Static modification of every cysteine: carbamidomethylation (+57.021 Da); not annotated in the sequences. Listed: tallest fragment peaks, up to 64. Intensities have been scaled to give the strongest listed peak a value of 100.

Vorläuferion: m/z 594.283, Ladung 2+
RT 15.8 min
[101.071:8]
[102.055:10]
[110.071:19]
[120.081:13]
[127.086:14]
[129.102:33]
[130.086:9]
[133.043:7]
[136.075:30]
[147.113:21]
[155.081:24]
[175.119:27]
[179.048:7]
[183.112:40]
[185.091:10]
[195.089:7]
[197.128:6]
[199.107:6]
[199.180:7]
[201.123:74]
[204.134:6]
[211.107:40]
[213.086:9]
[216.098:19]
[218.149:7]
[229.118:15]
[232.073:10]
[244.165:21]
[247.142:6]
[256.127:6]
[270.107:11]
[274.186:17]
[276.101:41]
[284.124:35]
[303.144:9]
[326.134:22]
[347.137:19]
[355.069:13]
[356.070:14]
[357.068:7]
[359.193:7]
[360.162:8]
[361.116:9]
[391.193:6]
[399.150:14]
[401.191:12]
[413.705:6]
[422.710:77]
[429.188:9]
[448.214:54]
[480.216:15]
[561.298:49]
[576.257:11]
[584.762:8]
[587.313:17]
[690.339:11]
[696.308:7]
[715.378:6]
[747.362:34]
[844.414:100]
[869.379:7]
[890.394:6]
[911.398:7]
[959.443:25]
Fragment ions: 175.119 y1, 391.193 y3, 448.214 y4, 561.298 y5, 690.339 y6, 747.362 y7, 844.414 y8, 422.710 y8^2, 959.443 y9, 229.118 b2, 413.705 y8-18^2, 211.107 b2-18, 326.134 b3-18, 102.055 a1, 201.123 a2, 127.086 PG-28 internal, 155.081 PG internal, 185.091 DP-28 internal, 213.086 DP internal, 270.107 DPG internal, 284.124 PGE internal, 399.150 DPGE internal
Best match: EVDPGEIGSER [99%]
Monoisotopic mass: 1186.5466 Da; Explained intensity: 55%; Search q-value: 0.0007; Observed mass: 1186.551 Da; Order not shown by the fragments: E1-V2, S9-E10

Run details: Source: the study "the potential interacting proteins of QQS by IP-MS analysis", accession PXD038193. Taxonomy: Arabidopsis thaliana. Recorded for this sample: material: anthers; time: flower stage 12-15; genotype: QQS overexpression (35S:QQS-GFP); extract: anti-GFP immunoprecipitation. Protein digestion was performed with trypsin. MS2 spectra: HCD, acquired on LTQ.